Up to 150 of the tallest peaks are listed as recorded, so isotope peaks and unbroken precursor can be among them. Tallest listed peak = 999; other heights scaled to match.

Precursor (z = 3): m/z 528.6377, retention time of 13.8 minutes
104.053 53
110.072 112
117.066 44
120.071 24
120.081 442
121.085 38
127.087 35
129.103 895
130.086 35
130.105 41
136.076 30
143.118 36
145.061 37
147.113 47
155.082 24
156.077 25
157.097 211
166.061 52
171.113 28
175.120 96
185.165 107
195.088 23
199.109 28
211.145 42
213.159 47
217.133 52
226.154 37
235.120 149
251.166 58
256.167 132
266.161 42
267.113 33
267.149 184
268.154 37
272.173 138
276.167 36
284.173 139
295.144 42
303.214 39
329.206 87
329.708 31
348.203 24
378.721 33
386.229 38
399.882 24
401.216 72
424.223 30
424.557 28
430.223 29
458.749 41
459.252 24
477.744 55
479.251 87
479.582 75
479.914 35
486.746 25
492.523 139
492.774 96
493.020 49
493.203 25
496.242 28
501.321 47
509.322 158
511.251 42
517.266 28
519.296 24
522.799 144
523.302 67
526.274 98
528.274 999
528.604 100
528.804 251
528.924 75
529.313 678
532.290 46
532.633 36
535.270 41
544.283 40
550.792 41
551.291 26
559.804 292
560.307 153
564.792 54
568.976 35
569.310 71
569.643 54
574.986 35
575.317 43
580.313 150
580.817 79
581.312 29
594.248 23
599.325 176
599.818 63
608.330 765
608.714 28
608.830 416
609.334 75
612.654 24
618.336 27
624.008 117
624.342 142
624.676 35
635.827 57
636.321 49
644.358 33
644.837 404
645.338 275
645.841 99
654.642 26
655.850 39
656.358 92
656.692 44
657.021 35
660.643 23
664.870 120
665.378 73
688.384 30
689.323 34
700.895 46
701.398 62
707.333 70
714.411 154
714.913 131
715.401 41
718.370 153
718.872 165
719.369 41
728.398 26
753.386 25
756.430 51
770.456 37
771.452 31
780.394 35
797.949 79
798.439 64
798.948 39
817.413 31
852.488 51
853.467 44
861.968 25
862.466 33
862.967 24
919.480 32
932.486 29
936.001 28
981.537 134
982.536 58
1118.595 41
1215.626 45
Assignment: GVVLPHEETLPKHK
Reliability: near certain
Modified residues: none; Theoretical neutral mass: 1582.8831 Da; Precursor error: +5.1 ppm; Bonds covered: 9 of 13; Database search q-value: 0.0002; Neutral mass: 1582.891 Da; Stretches of unproven order: G1-V2, E8-L10, P11-K12
Annotation: 147.113 y1, 284.173 y2, 509.322 y4, 852.488 y7, 981.537 y8, 1118.595 y9, 559.804 y9²⁺, 608.330 y10²⁺, 664.870 y11²⁺, 714.411 y12²⁺, 157.097 b2, 256.167 b3, 130.086 y1-NH3, 266.161 y2-H2O, 267.149 y2-NH3, 550.792 y9-H2O²⁺, 599.325 y10-H2O²⁺, 599.818 y10-NH3²⁺, 656.358 y11-NH3²⁺, 129.103 a2, 185.165 internal VL-CO, 211.145 internal LP, 213.159 internal VL, 226.154 internal PK, 235.120 internal PH, 348.203 internal LPH, 493.203 internal PHEE, 707.333 internal PHEETL, 110.072 immonium H, 130.105 a2+i, 268.154 y2-NH3+i, 551.291 y9-H2O²⁺+i, 560.307 y9²⁺+i, 608.830 y10²⁺+i, 609.334 y10²⁺+2i, 665.378 y11²⁺+i, 714.913 y12²⁺+i, 982.536 y8+i

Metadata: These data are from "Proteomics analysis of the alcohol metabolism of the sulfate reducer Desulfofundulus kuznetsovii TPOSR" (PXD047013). Organism(s): Desulfofundulus sp. TPOSR. Sample details: strain: TPOSR (DSM 110707); genome: GCF_011393055.1; material: cells; treatment: lactate (20 mM) as electron donor; time: mid-exponential phase. Digestion protease: trypsin. The measurements used Orbitrap Exploris 480 as the mass spectrometer and HCD for fragmentation.